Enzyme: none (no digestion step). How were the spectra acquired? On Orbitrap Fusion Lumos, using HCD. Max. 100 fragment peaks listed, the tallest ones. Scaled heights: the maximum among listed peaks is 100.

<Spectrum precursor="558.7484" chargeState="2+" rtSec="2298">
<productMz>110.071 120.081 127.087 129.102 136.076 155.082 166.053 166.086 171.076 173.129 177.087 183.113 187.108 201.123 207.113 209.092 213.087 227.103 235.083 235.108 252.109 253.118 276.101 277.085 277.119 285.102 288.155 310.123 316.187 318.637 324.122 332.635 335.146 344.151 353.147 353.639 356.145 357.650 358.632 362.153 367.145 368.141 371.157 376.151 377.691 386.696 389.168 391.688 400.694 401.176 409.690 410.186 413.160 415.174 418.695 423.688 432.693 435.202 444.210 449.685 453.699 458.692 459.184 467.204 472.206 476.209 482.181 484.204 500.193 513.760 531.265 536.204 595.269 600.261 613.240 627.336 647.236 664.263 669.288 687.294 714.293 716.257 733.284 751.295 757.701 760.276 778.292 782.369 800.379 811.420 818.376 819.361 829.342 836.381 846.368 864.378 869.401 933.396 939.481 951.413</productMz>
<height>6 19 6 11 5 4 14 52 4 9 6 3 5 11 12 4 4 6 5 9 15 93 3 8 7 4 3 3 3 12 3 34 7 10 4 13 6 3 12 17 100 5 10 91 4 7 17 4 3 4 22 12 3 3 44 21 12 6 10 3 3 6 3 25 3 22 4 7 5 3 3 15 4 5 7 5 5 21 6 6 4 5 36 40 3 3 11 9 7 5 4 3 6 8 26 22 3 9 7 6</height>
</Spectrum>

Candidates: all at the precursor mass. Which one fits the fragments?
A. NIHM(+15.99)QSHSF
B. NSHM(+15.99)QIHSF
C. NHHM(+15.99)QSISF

NHHM(+15.99)QSISF, listed as C.

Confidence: high, 99%
Fragment assignments:
367.145	b6-H2O²⁺
253.118	y2
376.151	b6²⁺
166.086	y1
751.295	b6
733.284	b6-H2O
332.635	b5²⁺
846.368	b7-H2O
467.204	b8-H2O²⁺
476.209	b8²⁺
864.378	b7
664.263	b5
423.688	b7-H2O²⁺
120.081	imm F
389.168	b3
252.109	b2
536.204	b4
432.693	b7²⁺
201.123	int. SI
371.157	b3-H2O
235.108	y2-H2O
933.396	b8-H2O
173.129	int. SI-CO
836.381	a7
800.379	b7-CH4SO
687.294	b6-CH4SO
110.071	imm H
951.413	b8
500.193	int. HM(+15.99)QS
235.083	b2-NH3
647.236	b5-NH3
600.261	b5-CH4SO
285.102	int. HM(+15.99)
288.155	int. SIS
472.206	b4-CH4SO
324.122	b5-NH3²⁺
413.160	int. HM(+15.99)Q
276.101	int. M(+15.99)Q
183.113	int. SI-H2O